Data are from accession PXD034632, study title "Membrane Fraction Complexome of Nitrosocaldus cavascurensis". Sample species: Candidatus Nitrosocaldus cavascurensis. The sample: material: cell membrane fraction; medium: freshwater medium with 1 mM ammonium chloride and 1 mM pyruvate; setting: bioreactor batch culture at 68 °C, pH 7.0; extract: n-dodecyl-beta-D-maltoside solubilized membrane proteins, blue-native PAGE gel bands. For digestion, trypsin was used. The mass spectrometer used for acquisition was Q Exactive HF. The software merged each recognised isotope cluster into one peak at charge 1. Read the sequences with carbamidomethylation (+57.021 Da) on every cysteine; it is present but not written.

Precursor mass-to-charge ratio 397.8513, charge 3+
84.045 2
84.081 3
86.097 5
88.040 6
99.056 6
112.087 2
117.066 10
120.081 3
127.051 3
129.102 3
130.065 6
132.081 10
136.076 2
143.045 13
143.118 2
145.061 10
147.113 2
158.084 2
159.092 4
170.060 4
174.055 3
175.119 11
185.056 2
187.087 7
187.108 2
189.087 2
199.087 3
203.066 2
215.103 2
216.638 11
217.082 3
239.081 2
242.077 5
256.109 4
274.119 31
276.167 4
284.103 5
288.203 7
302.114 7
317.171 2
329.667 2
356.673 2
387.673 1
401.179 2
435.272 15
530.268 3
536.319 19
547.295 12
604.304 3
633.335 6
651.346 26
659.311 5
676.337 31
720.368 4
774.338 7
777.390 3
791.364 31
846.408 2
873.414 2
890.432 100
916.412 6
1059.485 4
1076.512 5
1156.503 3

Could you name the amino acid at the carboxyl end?
Arginine (R)

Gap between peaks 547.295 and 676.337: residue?
They sit 129.042 apart, and that matches glutamate (E) (residue mass 129.043).

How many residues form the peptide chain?
Number of residues: 9.

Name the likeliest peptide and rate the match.
DWVDEDRTR [99%]

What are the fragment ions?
{"y7": 890.432, "y6": 791.364, "a2": 274.119, "y5": 676.337, "y4": 547.295, "y1": 175.119, "y3(2+)": 216.638, "y6-17": 774.338, "b2": 302.114, "a1": 88.040, "b2-18": 284.103, "y8": 1076.512, "y5-17": 659.311, "y8-17": 1059.485, "W immonium": 159.092, "y2": 276.167, "y4-17": 530.268, "R-17 immonium": 112.087, "y7-17": 873.414, "y5-18(2+)": 329.667, "internal VD": 215.103, "b3": 401.179, "internal VD-28": 187.108, "E-18 immonium": 84.045, "y6-17(2+)": 387.673}

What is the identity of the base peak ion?
The peak at m/z 890.432 is assigned to y7, which represents the last 7 residues (VDEDRTR), charge 1+.

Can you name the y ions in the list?
y1, y2, y3, y4, y5, y6, y7 and y8.

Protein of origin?
ATPase component (HGP, A0A2K5AS36), residues 184 to 192.

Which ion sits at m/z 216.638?
What appears at m/z 216.638 is y3(2+), namely the last 3 residues (RTR), charge 2+.